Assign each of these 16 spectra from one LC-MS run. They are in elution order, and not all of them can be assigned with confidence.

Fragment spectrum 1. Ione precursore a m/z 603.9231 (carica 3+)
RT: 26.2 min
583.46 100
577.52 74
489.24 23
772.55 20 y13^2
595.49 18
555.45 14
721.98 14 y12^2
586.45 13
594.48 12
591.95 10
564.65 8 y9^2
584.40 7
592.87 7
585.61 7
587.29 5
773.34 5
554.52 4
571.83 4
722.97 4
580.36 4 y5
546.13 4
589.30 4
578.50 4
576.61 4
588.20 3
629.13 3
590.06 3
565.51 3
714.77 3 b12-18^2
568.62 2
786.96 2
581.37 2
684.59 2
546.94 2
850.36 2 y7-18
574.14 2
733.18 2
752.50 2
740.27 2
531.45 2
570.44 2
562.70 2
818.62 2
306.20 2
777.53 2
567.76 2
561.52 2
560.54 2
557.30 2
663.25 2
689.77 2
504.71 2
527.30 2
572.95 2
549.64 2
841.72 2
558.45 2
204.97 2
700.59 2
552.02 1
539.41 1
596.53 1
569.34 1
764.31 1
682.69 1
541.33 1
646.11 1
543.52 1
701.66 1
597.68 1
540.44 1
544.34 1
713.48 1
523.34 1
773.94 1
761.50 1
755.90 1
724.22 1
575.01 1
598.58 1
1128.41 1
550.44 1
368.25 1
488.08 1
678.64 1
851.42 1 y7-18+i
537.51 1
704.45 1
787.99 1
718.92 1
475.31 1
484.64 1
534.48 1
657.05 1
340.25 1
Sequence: (fo)-THTGEKPYQC(cam)SEC(cam)GK
Certainty: 75%
Other candidates: T(fo)HTGEKPYQC(cam)SEC(cam)GK (prob. 10%); other (prob. 15%)
The peaks do not settle the modification site.

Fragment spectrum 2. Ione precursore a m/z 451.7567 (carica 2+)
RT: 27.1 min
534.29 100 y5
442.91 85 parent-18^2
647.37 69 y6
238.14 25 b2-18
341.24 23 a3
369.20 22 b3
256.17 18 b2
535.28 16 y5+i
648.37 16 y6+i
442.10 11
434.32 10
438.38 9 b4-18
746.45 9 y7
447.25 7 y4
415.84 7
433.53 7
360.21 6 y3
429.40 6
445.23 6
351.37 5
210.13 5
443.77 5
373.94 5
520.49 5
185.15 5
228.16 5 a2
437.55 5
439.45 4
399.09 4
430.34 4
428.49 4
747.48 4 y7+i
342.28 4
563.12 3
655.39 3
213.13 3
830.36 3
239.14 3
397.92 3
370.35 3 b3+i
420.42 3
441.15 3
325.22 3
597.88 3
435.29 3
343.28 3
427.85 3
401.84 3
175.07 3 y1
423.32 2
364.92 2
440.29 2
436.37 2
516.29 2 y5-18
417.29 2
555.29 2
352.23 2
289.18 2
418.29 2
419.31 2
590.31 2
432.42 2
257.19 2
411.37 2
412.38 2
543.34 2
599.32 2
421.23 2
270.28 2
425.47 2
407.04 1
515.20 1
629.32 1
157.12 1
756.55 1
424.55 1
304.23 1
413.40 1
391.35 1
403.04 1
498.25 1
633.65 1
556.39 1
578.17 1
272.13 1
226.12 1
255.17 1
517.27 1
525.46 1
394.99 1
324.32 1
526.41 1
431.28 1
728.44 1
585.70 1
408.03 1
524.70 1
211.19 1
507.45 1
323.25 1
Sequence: (fo)-KVISSANR
Certainty: 80%
Other candidates: K(fo)VISSANR (prob. 5%)
The peaks do not settle the modification site.

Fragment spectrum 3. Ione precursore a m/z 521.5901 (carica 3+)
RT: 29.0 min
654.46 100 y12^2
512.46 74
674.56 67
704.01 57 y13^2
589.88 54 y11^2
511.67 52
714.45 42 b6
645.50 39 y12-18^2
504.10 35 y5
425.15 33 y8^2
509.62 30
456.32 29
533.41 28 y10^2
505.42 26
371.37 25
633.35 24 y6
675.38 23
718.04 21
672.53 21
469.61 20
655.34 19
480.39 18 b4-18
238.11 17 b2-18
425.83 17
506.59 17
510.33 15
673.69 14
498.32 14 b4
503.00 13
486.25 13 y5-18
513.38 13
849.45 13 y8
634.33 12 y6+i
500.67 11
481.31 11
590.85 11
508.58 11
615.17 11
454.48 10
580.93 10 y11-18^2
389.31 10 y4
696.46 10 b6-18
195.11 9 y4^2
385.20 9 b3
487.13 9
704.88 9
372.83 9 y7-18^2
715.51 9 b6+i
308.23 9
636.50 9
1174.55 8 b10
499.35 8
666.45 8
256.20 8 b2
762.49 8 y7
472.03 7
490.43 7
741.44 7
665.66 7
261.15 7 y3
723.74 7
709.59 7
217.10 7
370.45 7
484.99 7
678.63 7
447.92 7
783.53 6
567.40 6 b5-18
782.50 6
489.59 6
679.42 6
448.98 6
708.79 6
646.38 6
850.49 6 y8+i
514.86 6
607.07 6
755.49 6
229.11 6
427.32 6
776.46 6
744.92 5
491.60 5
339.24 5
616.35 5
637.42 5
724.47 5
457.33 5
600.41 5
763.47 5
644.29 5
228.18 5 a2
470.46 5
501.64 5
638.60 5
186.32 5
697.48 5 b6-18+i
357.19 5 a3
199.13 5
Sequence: (fo)-KVELSESEEDKGGK
Certainty: 80%
Other candidates: K(fo)VELSESEEDKGGK (prob. 5%); other (prob. 15%)
The peaks do not settle the modification site.

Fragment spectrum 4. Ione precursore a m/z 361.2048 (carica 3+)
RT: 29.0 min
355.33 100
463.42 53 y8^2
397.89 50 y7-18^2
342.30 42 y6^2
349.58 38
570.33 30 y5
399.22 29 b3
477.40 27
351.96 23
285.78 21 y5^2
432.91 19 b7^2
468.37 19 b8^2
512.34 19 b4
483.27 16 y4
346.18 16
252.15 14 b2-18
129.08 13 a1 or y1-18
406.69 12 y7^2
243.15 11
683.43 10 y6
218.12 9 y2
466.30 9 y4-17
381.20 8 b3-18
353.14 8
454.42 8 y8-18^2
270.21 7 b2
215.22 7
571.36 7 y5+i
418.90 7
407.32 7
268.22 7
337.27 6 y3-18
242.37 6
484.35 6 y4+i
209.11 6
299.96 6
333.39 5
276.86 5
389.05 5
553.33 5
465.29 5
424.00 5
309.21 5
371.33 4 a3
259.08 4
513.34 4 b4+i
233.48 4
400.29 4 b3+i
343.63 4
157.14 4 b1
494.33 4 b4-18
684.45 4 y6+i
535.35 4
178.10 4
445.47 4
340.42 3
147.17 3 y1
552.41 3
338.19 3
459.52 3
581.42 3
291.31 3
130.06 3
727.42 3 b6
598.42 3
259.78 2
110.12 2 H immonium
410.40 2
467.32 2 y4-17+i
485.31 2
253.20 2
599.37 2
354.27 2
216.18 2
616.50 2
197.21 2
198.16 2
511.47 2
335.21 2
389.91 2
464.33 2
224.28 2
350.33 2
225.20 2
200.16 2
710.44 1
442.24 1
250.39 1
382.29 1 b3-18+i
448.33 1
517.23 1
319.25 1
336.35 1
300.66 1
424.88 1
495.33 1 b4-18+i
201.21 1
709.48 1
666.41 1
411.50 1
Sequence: (fo)-KIEISQHAK
Certainty: 90%
Other candidates: none
Monoisotopic mass: 1080.5928 Da; Precursor mass error: -0.2 ppm; Explained intensity: 53%

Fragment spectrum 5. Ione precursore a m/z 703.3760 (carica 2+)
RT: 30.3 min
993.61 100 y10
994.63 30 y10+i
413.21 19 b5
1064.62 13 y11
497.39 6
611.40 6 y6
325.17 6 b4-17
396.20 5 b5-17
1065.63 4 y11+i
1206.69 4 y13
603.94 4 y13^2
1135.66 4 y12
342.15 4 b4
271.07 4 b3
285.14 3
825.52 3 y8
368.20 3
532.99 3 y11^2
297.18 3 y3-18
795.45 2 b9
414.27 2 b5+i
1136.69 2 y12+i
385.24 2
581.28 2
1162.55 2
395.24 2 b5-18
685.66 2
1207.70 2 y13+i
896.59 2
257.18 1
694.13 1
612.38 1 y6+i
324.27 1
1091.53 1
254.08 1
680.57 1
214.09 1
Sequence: AQAAAPAS(fo)VPAQAPK
Certainty: 90%
Other candidates: none
Monoisotopic mass: 1404.7361 Da; Precursor mass error: +0.9 ppm; Explained intensity: 88%

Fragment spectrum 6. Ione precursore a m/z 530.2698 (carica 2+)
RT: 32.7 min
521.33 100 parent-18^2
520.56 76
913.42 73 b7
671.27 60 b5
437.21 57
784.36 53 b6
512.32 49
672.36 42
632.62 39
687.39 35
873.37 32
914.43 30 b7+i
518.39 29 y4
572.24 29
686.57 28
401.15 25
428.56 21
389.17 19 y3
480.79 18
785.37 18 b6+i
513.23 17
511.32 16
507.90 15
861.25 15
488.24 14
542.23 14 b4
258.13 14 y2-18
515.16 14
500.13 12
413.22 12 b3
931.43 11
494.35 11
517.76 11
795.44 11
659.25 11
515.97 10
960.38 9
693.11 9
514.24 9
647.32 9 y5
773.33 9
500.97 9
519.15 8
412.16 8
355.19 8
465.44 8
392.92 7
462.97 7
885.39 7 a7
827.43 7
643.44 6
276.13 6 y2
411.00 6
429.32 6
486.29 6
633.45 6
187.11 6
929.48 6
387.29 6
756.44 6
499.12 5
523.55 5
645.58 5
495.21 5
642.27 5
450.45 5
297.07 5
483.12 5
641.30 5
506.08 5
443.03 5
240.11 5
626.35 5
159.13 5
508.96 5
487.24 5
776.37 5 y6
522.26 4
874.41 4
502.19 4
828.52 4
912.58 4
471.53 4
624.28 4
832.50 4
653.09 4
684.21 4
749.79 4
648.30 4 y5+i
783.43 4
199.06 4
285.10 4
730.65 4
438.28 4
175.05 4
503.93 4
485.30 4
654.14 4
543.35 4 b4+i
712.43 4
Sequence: (fo)-RVEEELEK
Certainty: 45%
Other candidates: other (prob. 55%)

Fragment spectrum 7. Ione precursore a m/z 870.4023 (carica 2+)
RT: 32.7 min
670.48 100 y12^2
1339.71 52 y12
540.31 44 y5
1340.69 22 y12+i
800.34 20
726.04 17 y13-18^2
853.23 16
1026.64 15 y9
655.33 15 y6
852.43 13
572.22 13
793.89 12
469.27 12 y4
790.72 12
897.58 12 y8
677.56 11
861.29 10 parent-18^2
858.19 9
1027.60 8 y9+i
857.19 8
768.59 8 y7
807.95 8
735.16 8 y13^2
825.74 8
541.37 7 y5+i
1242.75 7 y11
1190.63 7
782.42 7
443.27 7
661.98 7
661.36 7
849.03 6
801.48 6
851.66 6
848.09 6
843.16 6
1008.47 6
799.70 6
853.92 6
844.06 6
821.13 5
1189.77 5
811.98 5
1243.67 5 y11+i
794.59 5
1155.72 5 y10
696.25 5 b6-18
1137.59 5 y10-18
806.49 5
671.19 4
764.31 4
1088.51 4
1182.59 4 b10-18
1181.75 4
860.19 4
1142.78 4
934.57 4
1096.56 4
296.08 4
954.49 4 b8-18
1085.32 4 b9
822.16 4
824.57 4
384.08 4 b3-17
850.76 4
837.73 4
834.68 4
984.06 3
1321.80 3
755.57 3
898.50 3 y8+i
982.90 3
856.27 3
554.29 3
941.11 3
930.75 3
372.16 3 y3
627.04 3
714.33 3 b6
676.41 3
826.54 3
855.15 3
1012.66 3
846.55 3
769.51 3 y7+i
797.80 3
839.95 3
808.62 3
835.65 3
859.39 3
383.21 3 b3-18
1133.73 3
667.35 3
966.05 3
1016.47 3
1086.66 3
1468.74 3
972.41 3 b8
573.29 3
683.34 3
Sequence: (fo)-NEEPSEEEIDAPKPK
Certainty: 85%
Other candidates: other (prob. 15%)
Monoisotopic mass: 1738.7897 Da; Precursor mass error: +0.2 ppm; Explained intensity: 51%

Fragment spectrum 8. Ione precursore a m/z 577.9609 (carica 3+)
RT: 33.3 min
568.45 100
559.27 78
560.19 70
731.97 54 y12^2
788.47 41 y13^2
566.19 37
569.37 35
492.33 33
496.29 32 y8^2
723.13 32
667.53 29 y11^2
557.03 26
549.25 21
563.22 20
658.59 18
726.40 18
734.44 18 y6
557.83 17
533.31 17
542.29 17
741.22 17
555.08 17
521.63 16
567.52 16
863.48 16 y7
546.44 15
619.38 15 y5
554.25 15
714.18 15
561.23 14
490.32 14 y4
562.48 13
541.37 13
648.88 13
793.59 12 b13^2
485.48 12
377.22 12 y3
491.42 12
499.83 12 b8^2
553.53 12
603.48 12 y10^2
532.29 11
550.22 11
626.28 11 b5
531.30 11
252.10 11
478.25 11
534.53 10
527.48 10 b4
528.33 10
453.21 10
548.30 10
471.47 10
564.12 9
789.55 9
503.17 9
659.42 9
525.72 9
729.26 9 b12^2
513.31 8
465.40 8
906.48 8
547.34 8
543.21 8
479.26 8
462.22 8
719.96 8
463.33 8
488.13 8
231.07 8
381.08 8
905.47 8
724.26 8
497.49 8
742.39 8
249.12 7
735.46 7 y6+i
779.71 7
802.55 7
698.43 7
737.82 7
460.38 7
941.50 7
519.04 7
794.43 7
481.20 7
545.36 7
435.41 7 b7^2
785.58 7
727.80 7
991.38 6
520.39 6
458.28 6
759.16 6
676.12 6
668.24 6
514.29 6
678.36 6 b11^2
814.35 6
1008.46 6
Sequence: (fo)-KIEQVDKEDEITEK
Certainty: 85%
Other candidates: other (prob. 15%)
Monoisotopic mass: 1730.8574 Da; Precursor mass error: +2.0 ppm; Explained intensity: 21%

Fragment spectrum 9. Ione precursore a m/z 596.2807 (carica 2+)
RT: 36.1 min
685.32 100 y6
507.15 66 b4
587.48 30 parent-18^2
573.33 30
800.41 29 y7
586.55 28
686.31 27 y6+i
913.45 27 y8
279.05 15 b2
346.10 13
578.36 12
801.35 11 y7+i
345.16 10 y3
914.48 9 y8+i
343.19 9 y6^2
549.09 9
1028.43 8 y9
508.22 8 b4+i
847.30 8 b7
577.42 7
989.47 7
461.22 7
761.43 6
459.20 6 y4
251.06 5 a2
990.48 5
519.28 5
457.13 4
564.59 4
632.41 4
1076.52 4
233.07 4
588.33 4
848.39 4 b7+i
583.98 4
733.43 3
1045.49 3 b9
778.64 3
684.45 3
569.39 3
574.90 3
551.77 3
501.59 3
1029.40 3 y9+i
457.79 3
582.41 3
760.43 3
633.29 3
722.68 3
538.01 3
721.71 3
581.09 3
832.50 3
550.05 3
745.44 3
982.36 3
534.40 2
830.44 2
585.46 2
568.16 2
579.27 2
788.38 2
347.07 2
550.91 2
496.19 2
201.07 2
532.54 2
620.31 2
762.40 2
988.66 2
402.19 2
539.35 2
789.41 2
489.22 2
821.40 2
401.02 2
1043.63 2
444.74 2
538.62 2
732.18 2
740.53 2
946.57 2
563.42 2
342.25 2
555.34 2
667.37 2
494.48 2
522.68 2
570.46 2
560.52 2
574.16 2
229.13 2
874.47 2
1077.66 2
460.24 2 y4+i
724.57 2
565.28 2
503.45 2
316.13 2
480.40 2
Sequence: YS(fo)LDPENPTK
Certainty: 45%
Other candidates: (fo)-YSLDPENPTK (prob. 45%)
The peaks do not settle the modification site.

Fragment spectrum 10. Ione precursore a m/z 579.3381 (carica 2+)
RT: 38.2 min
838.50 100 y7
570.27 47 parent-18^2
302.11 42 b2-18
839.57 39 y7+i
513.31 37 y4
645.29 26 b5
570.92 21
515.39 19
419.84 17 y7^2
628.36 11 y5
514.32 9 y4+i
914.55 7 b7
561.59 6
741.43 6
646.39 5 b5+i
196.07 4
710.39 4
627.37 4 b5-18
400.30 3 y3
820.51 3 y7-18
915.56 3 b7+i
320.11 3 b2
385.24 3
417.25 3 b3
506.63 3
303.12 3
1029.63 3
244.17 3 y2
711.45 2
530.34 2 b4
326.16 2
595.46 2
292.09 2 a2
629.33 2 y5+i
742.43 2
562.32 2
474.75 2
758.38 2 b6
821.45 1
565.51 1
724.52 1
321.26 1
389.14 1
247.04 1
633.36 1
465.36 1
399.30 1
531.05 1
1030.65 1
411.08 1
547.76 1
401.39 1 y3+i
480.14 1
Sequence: (fo)-YKPLDLRPK
Certainty: 85%
Other candidates: other (prob. 15%)
Monoisotopic mass: 1156.6604 Da; Precursor mass error: +1.0 ppm; Explained intensity: 79%

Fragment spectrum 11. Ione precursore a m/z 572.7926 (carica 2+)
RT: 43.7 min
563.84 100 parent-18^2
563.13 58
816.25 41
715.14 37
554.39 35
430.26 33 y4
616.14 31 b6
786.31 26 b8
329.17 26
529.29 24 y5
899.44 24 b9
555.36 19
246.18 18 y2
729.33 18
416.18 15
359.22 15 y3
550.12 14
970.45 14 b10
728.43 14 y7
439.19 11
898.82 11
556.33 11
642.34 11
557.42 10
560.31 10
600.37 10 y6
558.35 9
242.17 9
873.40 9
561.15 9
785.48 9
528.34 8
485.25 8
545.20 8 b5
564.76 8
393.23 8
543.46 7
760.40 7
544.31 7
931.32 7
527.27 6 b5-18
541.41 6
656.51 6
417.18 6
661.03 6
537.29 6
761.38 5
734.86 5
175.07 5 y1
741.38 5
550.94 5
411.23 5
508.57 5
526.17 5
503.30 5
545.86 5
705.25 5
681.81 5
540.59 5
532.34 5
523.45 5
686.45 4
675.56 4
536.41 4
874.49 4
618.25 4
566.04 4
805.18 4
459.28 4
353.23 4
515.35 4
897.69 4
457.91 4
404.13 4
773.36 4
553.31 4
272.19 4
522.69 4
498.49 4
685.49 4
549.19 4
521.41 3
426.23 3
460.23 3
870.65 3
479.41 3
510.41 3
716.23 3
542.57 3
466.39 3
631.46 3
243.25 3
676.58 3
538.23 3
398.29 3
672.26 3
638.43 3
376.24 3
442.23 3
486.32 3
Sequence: (fo)-AMGEQAVALAR
Certainty: 85%
Other candidates: other (prob. 15%)
Monoisotopic mass: 1143.5706 Da; Precursor mass error: +0.0 ppm; Explained intensity: 33%

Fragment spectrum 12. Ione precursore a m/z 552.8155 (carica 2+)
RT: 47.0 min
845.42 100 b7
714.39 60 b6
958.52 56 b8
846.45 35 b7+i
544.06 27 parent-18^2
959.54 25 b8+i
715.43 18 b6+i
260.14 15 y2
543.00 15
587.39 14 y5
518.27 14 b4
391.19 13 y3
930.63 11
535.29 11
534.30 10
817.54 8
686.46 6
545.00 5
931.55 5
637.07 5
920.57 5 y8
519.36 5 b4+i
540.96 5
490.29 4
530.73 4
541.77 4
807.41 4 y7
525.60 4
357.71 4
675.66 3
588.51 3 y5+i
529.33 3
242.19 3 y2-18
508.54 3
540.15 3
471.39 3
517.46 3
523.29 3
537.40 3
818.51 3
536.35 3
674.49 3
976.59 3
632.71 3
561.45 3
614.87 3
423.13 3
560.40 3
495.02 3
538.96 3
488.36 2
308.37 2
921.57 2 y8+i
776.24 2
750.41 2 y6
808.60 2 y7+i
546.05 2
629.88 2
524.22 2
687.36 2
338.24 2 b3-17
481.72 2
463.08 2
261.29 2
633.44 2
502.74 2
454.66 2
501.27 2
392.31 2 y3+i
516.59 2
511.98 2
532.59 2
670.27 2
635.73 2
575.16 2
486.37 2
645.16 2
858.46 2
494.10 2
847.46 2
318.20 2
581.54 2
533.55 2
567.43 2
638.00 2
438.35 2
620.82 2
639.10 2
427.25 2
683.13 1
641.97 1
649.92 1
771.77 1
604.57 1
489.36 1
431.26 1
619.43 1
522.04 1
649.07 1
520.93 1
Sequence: (fo)-RIGYPVMIK
Certainty: 85%
Other candidates: other (prob. 15%)
Monoisotopic mass: 1103.6161 Da; Precursor mass error: +0.3 ppm; Explained intensity: 63%

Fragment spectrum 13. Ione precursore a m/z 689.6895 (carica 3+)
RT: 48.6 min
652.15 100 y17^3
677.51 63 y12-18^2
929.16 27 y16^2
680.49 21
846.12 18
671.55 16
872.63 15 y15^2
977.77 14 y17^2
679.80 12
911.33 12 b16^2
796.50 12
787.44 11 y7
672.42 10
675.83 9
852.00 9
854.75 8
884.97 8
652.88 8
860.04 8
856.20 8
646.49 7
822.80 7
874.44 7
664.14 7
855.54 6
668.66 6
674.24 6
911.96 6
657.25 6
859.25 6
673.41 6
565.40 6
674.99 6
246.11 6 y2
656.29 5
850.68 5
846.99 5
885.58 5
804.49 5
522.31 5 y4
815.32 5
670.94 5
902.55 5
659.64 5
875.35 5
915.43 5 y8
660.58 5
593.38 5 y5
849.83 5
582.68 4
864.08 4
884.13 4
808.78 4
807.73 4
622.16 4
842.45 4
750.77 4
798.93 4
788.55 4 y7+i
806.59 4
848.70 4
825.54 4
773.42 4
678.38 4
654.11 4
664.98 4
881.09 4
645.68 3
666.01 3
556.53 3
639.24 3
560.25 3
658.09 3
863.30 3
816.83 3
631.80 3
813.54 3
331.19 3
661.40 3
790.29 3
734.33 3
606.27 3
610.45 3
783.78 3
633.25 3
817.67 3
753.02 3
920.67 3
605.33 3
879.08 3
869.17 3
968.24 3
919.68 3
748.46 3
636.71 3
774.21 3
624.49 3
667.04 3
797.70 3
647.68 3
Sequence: IPLS(fo)QEEITLQGHAFEAR
Certainty: 85%
Other candidates: other (prob. 15%)
Monoisotopic mass: 2066.0433 Da; Precursor mass error: +1.6 ppm; Explained intensity: 37%

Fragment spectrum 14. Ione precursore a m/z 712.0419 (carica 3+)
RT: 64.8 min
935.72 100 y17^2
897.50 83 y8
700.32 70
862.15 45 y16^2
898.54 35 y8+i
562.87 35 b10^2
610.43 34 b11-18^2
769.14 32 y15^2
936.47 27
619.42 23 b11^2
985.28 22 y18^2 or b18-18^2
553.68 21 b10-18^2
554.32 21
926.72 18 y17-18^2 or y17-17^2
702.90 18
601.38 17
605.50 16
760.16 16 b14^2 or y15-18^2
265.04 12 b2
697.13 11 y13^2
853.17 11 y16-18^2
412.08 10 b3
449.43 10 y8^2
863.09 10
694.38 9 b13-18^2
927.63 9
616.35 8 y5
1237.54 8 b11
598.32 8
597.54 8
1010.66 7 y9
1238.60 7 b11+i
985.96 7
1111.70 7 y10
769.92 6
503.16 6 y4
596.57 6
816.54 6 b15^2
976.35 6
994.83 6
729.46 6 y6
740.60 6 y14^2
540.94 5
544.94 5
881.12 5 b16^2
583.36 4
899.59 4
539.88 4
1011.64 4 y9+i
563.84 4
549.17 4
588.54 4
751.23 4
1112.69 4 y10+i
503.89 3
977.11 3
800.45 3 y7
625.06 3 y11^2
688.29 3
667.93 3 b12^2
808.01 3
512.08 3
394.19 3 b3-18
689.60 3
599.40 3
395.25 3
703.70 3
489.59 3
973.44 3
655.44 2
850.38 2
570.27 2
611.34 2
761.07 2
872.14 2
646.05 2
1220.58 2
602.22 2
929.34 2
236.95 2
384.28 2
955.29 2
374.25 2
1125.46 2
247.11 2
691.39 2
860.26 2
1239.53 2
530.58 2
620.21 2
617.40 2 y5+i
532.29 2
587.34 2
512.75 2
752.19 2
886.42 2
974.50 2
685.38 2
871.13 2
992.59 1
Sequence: (fo)-HVFWGSGSHTLPALLENLK
Certainty: 65%
Other candidates: other (prob. 35%)

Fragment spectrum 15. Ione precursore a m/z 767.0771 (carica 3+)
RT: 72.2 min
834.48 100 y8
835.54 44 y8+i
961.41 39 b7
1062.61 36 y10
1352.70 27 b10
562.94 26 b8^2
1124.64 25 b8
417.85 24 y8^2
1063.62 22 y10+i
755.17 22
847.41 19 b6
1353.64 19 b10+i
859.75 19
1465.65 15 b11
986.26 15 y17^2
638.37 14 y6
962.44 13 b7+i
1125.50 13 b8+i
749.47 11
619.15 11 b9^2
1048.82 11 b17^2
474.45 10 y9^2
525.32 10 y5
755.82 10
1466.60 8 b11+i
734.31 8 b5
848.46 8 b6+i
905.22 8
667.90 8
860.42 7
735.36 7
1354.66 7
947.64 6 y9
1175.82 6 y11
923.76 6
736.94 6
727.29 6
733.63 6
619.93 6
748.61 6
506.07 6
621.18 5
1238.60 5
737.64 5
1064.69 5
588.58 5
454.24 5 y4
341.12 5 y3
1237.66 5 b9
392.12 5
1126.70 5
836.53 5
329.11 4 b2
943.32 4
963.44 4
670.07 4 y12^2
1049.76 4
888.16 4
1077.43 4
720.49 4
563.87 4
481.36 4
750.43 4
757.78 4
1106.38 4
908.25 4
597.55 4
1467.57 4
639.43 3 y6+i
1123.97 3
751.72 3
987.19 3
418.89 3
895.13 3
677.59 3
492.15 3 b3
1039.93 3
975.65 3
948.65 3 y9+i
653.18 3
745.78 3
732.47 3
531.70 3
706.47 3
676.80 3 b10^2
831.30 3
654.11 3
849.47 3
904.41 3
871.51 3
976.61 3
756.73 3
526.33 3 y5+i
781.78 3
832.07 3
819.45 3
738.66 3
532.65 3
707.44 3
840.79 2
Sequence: (fo)-YHYELLNYIDLPVLAIHGK
Certainty: 90%
Other candidates: none
Monoisotopic mass: 2298.2049 Da; Precursor mass error: +2.0 ppm; Explained intensity: 65%

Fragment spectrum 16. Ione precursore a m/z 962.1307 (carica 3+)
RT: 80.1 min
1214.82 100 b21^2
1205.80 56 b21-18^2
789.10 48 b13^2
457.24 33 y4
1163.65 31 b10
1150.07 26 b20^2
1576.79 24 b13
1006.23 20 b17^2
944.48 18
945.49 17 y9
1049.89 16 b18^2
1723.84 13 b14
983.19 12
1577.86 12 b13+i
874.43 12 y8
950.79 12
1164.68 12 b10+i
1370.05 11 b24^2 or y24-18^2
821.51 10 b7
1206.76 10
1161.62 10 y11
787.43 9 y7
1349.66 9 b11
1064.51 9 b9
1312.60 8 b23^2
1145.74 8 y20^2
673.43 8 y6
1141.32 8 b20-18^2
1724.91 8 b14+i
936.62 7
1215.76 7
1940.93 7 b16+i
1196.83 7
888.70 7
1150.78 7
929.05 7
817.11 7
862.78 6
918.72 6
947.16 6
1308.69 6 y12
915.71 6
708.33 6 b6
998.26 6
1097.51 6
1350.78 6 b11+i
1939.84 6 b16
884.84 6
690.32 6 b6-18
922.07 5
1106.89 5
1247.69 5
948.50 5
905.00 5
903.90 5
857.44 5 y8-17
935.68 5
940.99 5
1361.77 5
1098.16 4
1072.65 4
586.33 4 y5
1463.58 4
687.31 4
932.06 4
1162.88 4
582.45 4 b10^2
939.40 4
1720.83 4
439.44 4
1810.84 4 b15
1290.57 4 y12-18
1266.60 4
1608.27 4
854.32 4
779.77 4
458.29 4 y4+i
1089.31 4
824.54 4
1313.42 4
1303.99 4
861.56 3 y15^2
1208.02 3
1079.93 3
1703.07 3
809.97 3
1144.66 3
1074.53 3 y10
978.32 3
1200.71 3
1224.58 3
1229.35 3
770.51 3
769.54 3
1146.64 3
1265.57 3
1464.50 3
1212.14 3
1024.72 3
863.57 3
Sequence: (fo)-VHNESILDQVWNIFSEASNSEPVNK
Certainty: 60%
Other candidates: VHNES(fo)ILDQVWNIFSEASNSEPVNK (prob. 20%); other (prob. 20%)
The peaks do not settle the modification site.

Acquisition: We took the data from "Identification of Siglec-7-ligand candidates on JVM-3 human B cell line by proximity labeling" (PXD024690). The origin of the sample is Homo sapiens. Proximity labeling was used to identify Siglec-7 counterreceptor proteins on the chronic lymphocytic leukemia B cell line JVM-3. Cells were labeled with peroxidase-complexed wild-type Siglec-7-Fc or the binding-deficient Siglec-7(R124A)-Fc control, and biotinylated proteins were captured and identified by LC-MS/MS. Sample conditions: strain: JVM-3; material: cells; treatment: Siglec-7-Fc bait; extract: streptavidin pull-down of proximity-biotinylated proteins. The proteins had been digested by trypsin. Instrument and fragmentation method: LTQ Orbitrap Elite, CID. Fragments were measured at unit resolution, so match them within 0.5 m/z.